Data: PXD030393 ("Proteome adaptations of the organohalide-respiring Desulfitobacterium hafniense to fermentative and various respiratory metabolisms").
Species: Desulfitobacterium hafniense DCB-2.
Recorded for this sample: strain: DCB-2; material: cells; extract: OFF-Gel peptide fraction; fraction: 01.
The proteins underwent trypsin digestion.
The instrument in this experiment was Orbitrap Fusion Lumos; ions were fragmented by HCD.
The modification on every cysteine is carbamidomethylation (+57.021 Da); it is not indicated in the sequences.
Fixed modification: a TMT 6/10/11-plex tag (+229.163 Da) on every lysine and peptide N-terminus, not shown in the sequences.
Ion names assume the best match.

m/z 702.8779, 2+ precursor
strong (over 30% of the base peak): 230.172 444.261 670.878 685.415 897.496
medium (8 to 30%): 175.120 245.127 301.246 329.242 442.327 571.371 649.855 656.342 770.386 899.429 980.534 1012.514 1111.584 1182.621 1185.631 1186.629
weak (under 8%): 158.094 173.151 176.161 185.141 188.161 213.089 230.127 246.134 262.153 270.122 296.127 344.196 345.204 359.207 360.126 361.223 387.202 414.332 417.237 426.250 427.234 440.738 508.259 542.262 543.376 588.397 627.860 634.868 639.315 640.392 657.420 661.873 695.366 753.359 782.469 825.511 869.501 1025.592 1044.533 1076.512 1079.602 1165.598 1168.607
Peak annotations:
y1 +R 175.120
y2 +S 262.153
y3 +V 361.223
y4 +M[+15.9949] 508.259
y9 1076.512
b1 +V 329.242
b2 +L 442.327
b3 +E 571.371
b4 +N 685.415
b5 +P 782.469
b6 +D 897.496
b7 +M[+15.9949] 1044.533
y1-NH3 158.094
y2-NH3 245.127
y3-NH3 344.196
y4-CH4SO 444.261
y6-CH4SO 656.342
y7-CH4SO 770.386
y8-CH4SO 899.429
y9-CH4SO 1012.514
b7-CH4SO 980.534
b8-CH4SO 1079.602
a1 301.246
a2 414.332
a3 543.376
a4 657.420
a6 869.501
prec-CH4SO^2 670.878
internal PDM[+15.9949] 360.126
whole tag 230.172
Matches:
  VLENPDM[+15.9949]VSR (99%)
Monoisotopic mass: 1403.7282 Da | Precursor error: +9.3 ppm | Matched intensity: 74% | Protein: Flotillin-like protein FloA (floA, B8FYJ9) | Residues: 195-204 | Neutral mass: 1403.741 Da